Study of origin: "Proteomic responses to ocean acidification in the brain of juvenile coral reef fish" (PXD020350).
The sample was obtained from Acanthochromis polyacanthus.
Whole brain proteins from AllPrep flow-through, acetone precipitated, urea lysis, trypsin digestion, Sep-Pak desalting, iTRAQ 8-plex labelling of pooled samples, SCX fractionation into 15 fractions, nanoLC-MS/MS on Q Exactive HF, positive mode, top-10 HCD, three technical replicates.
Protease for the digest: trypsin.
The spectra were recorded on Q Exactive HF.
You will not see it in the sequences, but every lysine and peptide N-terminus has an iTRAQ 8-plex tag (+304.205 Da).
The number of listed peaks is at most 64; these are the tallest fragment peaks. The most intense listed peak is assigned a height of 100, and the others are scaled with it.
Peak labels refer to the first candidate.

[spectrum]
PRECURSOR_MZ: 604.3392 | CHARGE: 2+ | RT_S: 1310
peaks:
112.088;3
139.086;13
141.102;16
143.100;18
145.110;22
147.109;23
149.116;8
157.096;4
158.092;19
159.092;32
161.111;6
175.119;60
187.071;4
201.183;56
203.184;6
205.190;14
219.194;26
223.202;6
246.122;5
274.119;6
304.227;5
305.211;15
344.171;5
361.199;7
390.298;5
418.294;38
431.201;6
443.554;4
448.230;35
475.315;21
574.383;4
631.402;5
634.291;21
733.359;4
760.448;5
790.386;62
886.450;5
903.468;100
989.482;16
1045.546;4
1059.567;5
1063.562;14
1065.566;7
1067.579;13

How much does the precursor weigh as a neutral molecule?
Subtract 1.00728 from the m/z and multiply the result by 2: 1206.664 Da.

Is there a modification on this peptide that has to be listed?
No modifications to list.

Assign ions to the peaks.
175.119 y1 +R, 361.199 y2 +W, 448.230 y3 +S, 634.291 y5 +GE, 733.359 y6 +V, 790.386 y7 +G, 418.294 b1 +L, 475.315 b2 +G, 574.383 b3 +V, 631.402 b4 +G, 760.448 b5 +E, 158.092 y1-NH3, 344.171 y2-NH3, 431.201 y3-NH3, 390.298 a1, 157.096 int. GV, 187.071 int. GE, 246.122 int. SW-CO, 274.119 int. SW, 112.088 imm R-NH3, 159.092 imm W, 305.211 tag ion

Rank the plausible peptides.
LGVGESWR
Estimated confidence: very strong
Alternatives: none found

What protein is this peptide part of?
Ubiquitin carboxyl-terminal hydrolase (A0A3Q1EFY5), residues 20 to 27 (not unique: other genes encoding it, 2).

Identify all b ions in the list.
b1, b2, b3, b4 and b5.